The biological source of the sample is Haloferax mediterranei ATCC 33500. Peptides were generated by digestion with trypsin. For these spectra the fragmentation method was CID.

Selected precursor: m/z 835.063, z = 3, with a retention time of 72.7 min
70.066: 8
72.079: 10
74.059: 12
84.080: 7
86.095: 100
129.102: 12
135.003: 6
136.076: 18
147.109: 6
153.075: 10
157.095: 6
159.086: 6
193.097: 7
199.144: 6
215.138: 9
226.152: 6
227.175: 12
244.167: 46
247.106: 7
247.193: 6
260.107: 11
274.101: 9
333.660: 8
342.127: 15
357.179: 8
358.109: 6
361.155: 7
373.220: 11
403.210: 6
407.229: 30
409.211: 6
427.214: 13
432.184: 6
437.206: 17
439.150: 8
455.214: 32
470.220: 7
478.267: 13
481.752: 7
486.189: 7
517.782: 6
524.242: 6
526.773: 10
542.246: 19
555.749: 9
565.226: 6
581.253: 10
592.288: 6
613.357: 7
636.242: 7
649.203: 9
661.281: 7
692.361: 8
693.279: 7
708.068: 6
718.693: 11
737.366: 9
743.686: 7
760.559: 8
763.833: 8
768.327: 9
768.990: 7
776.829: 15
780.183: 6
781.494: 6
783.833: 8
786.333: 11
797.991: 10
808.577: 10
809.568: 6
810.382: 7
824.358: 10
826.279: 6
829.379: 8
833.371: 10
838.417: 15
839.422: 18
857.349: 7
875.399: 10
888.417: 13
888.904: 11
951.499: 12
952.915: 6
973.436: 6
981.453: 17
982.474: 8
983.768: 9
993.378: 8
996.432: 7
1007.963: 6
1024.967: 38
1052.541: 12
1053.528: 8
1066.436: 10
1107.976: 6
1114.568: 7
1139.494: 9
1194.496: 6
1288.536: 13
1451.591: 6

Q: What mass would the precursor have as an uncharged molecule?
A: 2502.167 Da. Working: subtract the proton mass 1.00728 from the m/z, then multiply by 3.

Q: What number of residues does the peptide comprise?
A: The peptide is 22 residues long.

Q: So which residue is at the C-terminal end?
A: K, lysine.

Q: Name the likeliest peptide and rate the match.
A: [-17.0265]-QETLSGEEMDKGYTLTC[+57.0215]VAYPK (0.90)

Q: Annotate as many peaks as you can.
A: [(70.066, "imm P"), (72.079, "imm V"), (74.059, "y(1)++"), (84.080, "imm K-NH3"), (86.095, "imm L/I"), (129.102, "y(1)-H2O"), (136.076, "imm Y"), (215.138, "internal TL"), (244.167, "y(2)"), (260.107, "internal C[+57.0215]V"), (274.101, "internal SGE"), (342.127, "b(3)"), (361.155, "internal TC[+57.0215]V"), (407.229, "y(3)"), (437.206, "b(4)-H2O"), (455.214, "b(4)"), (478.267, "y(4)"), (524.242, "b(5)-H2O"), (526.773, "y(9)++"), (542.246, "b(5)"), (581.253, "b(6)-H2O"), (692.361, "y(12)-NH3++"), (737.366, "y(6)"), (768.327, "b(14)-NH3++"), (776.829, "b(14)++"), (824.358, "b(15)-H2O++"), (829.379, "precursor-NH3+++"), (833.371, "b(15)++"), (838.417, "y(7)"), (857.349, "b(8)"), (888.417, "y(15)++"), (951.499, "y(8)"), (981.453, "y(17)++"), (1024.967, "y(18)++"), (1052.541, "y(9)"), (1288.536, "b(12)"), (1451.591, "b(13)")]

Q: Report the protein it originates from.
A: (2Fe-2S)-binding protein (fdx, I3R5R2), residues 162 to 183.

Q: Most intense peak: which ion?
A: Peak m/z 86.095 -> imm L/I: the immonium ion of leucine or isoleucine.

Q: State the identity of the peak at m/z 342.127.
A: m/z 342.127 is due to b(3), that is, the first 3 residues (QET), charge 1+.